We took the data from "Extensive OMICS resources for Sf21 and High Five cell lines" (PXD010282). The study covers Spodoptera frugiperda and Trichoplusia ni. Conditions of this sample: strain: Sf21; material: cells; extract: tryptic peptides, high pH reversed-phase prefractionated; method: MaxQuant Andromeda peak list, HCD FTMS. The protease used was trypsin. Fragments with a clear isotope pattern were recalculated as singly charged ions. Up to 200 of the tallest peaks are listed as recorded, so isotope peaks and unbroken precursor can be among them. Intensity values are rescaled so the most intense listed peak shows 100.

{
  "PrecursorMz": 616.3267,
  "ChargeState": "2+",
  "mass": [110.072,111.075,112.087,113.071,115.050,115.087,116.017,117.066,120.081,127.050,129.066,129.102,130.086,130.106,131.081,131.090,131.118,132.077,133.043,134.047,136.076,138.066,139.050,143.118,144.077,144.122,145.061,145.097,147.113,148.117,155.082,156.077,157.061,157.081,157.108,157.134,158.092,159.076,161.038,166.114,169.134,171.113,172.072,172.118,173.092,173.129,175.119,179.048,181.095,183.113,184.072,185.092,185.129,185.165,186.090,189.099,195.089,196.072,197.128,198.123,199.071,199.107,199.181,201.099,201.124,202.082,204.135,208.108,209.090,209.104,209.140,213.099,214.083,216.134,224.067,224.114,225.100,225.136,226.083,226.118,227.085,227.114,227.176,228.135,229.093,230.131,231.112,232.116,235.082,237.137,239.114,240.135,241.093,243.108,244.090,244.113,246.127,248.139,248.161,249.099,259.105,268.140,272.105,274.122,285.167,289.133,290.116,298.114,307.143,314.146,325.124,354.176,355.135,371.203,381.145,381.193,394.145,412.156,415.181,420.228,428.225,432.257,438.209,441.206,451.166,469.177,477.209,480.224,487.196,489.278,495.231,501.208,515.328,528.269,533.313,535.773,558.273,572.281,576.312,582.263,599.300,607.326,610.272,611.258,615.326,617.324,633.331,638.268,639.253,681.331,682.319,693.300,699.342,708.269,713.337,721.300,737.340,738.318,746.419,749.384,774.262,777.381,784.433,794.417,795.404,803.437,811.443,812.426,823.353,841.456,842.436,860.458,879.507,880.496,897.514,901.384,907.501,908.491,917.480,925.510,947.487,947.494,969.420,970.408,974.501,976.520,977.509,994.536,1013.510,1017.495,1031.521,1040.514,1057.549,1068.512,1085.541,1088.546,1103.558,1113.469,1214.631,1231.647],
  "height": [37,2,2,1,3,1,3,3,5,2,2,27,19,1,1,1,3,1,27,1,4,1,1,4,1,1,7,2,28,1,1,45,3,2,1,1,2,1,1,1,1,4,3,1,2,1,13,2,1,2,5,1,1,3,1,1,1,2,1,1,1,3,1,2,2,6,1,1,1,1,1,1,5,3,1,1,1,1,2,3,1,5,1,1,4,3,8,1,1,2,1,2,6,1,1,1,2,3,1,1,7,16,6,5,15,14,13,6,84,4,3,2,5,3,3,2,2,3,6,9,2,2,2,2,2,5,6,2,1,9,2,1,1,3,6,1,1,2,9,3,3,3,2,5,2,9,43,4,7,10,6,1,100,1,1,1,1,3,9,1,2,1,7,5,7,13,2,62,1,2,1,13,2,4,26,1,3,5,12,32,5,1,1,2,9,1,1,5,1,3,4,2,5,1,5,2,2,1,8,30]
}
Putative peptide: QRPTTDIIC[+57.0215]K
Match probability: 0.99
Mods: carbamidomethylation on C9
Chemical formula: C51H90N16O17S
Monoisotopic mass: 1230.6391 Da
Intensity explained: 52%
Backbone bonds with an ion: 6 of 9
Precursor neutral mass: 1230.639 Da
Peak assignments: 112.087 imm(R-NH3) | 129.102 y1-H2O | 130.086 y1-NH3 | 130.106 y1-H2O M+1 | 131.090 y1-NH3 M+1 | 133.043 imm(C(cam)) | 134.047 imm(C(cam)) M+1 | 147.113 y1 | 148.117 y1 M+1 | 171.113 internal PT-CO | 172.118 internal PT-CO M+1 | 181.095 internal PT-H2O | 199.107 internal PT | 199.181 internal II-CO | 227.176 internal II | 246.127 internal IC[+57.0215]-CO | 268.140 b2-NH3 | 274.122 internal IC[+57.0215] | 285.167 b2 | 289.133 y2-H2O | 290.116 y2-NH3 | 307.143 y2 | 415.181 internal PTTD | 420.228 y3 | 528.269 internal PTTDI | 533.313 y4 | 607.326 parent-H2O(2+) | 681.331 b6-H2O | 682.319 b6-NH3 | 699.342 b6 | 749.384 y6 | 784.433 a7 | 794.417 b7-H2O | 795.404 b7-NH3 | 812.426 b7 | 897.514 a8 | 907.501 b8-H2O | 908.491 b8-NH3 | 925.510 b8 | 947.487 y8 | 1057.549 a9 | 1068.512 b9-NH3 | 1085.541 b9 | 1231.647 parent